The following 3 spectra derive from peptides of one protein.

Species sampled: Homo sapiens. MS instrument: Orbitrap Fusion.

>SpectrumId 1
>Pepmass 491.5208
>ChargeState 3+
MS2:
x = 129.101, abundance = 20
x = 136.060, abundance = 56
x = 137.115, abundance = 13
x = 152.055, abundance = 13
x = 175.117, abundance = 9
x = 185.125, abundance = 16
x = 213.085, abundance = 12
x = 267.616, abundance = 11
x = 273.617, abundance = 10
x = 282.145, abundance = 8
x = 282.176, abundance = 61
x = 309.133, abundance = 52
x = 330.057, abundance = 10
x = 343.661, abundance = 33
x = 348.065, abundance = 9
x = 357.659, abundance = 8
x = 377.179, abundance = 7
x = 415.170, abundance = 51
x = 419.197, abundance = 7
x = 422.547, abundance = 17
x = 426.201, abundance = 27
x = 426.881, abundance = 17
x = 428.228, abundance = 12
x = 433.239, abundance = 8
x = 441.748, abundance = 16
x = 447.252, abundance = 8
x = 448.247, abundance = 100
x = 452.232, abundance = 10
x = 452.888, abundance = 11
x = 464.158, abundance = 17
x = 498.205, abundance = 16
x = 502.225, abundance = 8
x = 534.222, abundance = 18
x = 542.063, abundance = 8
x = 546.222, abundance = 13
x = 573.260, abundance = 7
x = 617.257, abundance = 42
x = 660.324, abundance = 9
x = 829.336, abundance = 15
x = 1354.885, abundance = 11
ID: DR(+10.01)HDT(+79.97)PDPS(+79.97)PR(+10.01) (99%)
Peaks accounted for: 185.125 y1, 213.085 PD internal, 267.616 b4++, 273.617 y4++, 282.176 y2, 309.133 b5-H3PO4++, 357.659 b6-H3PO4++, 415.170 b7-H3PO4++, 419.197 b3, 448.247 y4-H3PO4, 464.158 b7++, 534.222 b4, 546.222 y4, 617.257 b5-H3PO4, 660.324 y6-H3PO4, 829.336 b7-H3PO4

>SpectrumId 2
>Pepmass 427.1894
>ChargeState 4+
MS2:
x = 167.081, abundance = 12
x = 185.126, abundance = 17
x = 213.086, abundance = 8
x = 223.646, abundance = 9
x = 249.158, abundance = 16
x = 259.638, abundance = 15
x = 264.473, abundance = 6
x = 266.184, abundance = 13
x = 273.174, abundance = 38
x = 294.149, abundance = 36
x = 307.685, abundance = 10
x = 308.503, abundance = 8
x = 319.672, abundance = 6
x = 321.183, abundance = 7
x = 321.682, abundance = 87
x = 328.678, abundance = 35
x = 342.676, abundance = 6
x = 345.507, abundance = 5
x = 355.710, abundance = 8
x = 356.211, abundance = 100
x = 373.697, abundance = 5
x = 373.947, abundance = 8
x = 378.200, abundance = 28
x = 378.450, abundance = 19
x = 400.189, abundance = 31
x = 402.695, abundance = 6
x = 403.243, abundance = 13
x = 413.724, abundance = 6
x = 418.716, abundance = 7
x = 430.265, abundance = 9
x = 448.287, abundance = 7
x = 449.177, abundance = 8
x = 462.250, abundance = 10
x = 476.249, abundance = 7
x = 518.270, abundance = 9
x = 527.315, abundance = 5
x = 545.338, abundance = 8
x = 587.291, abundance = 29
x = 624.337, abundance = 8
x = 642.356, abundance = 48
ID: VR(+10.01)HDS(+79.97)PDPS(+79.97)PPR(+10.01)R(+10.01) (99%)
Peaks accounted for: 185.126 y1, 213.086 PD internal, 249.158 b2-NH3, 259.638 b4++, 266.184 b2, 273.174 y4++, 294.149 b5-H3PO4++, 307.685 y5-H3PO4++, 342.676 b6-H3PO4++, 356.211 y6-H3PO4++, 400.189 b7-H3PO4++, 402.695 p-H3PO4++++, 403.243 b3, 413.724 y7-H3PO4++, 448.287 y3, 449.177 b7++, 462.250 y8-H3PO4++, 518.270 b4, 545.338 y4, 587.291 b5-H3PO4

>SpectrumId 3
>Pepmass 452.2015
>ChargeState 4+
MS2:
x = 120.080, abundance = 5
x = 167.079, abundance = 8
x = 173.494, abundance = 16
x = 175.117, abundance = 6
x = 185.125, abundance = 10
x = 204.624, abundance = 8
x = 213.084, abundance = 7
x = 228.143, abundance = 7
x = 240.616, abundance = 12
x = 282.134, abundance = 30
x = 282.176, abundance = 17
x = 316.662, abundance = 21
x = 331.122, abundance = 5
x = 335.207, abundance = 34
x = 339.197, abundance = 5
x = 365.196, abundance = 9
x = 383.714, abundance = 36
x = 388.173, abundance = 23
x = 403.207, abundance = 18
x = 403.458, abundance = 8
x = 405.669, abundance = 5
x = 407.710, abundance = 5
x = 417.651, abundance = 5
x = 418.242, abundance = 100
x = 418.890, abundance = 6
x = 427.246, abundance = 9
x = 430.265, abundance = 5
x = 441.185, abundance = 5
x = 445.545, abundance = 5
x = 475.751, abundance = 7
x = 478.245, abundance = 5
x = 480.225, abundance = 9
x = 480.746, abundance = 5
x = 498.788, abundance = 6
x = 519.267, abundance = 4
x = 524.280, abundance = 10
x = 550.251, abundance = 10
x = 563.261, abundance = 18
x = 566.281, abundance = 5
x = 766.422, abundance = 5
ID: ARHDT(+79.97)PDPS(+79.97)PLRGAR (99%)
Peaks accounted for: 175.117 y1, 213.084 PD internal, 228.143 b2, 240.616 b4++, 282.134 b5-H3PO4++, 331.122 b5++, 335.207 y6++, 365.196 b3, 388.173 b7-H3PO4++, 418.242 y8-H3PO4++, 475.751 y9-H3PO4++, 480.225 b4, 524.280 y10-H3PO4++, 563.261 b5-H3PO4

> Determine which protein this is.
BUD13 homolog (BUD13, Q9BRD0).

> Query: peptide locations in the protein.
DRHDTPDPSPR (143-153), ARHDTPDPSPLRGAR (155-169), VRHDSPDPSPPRR (218-230).

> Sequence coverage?
The coverage comes to 39 of 619 residues, or 6%.